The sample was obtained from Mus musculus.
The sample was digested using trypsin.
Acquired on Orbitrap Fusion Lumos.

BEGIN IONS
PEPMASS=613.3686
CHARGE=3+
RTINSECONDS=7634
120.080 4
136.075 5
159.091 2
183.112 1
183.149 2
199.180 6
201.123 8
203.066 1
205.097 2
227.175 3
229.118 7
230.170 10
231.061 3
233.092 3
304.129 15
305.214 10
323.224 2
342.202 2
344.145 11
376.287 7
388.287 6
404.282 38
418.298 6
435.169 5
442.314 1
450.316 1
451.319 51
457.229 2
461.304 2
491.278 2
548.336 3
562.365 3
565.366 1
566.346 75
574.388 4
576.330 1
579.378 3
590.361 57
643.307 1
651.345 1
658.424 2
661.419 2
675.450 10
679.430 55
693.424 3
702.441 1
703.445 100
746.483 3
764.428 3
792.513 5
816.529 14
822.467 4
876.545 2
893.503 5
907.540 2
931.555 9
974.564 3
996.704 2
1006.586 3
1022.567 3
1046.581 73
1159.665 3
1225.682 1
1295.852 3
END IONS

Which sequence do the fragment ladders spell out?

Precursor record: m/z 613.3686 | charge 3+ | neutral mass 1837.084 Da.

y ladder, starting at 19.018 for water plus a proton, read from the C-terminus:
y1 451.319: +432.301 = K(+304.21)
y2 566.346: +115.027 = D
y3 679.430: +113.084 = L/I
y4 792.513: +113.083 = L/I
y5 907.540: +115.027 = D
y6 1022.567: +115.027 = D
Taking the last y ion from MH+ leaves 815.52 = unidentified residues

b ladder from the N-terminus, baseline proton = 1.007:
b1 404.282: +403.275 = V with the terminal +304.21
b2 590.361: +186.079 = W
b3 703.445: +113.084 = L/I
b4 816.529: +113.084 = L/I
b5 931.555: +115.026 = D
b6 1046.581: +115.026 = D
b7 1159.665: +113.084 = L/I
Last b ion to whole peptide (MH+, less water): 660.42 = unidentified residues

(+304.21)-VWLIDDILDK(+304.21) is the matched peptide, and its calculated mass is 1837.085 Da. These steps cannot tell L from I.

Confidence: secure
Fragment assignments: {"451.319": "y1 +K(+304.21)", "566.346": "y2 +D", "679.430": "y3 +L", "792.513": "y4 +I", "907.540": "y5 +D", "1022.567": "y6 +D", "404.282": "b1 +(+304.21)-V", "590.361": "b2 +W", "703.445": "b3 +L", "816.529": "b4 +I", "931.555": "b5 +D", "1046.581": "b6 +D", "1159.665": "b7 +I", "548.336": "y2-H2O", "661.419": "y3-H2O", "376.287": "a1", "562.365": "a2", "675.450": "a3", "199.180": "LI-CO internal", "201.123": "ID-CO internal", "203.066": "DD-CO internal", "227.175": "LI internal", "229.118": "ID internal", "231.061": "DD internal", "342.202": "LID internal", "344.145": "IDD internal", "457.229": "LIDD internal", "159.091": "immonium W", "305.214": "tag ion"}